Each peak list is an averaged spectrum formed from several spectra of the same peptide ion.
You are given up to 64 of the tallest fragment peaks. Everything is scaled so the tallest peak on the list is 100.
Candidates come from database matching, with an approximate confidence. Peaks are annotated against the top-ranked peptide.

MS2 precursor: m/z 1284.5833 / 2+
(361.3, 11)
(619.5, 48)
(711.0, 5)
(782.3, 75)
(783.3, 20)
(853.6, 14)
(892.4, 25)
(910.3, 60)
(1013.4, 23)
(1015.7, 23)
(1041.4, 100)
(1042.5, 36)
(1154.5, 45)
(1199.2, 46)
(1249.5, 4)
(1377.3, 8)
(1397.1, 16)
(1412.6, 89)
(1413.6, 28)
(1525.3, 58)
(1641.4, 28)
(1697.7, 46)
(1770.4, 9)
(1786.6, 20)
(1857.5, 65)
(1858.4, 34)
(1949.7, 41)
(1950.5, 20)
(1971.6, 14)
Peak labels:
m/z 361.3: y3
m/z 619.5: y5
m/z 711.0: b7
m/z 782.3: y6
m/z 783.3: y6 13C
m/z 892.4: y7-H2O
m/z 910.3: y7
m/z 1041.4: y8
m/z 1042.5: y8 13C
m/z 1154.5: y9
m/z 1199.2: y20++
m/z 1412.6: y11
m/z 1413.6: y11 13C
m/z 1525.3: y12
m/z 1697.7: y14
m/z 1786.6: b16
m/z 1857.5: y15
m/z 1858.4: y15 13C
m/z 1949.7: b17
m/z 1950.5: b17 13C
Candidate sequences:
1. GNPLDTLC[Carbamidomethyl]ATLEELMQYEEGER: 0.99
PTMs: carbamidomethylation on C8
Chemical formula: C107H170N28O41S2
Calculated monoisotopic mass: 2567.1520 Da
Matched intensity: 86%
Bond coverage: 11 of 21
Residues the ladder does not order: G1-N2, P3-L7, A9-T10, G20-R22

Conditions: The sample comes from Schizosaccharomyces pombe. Fragmentation by CID. Fragment tolerance: 0.5 m/z.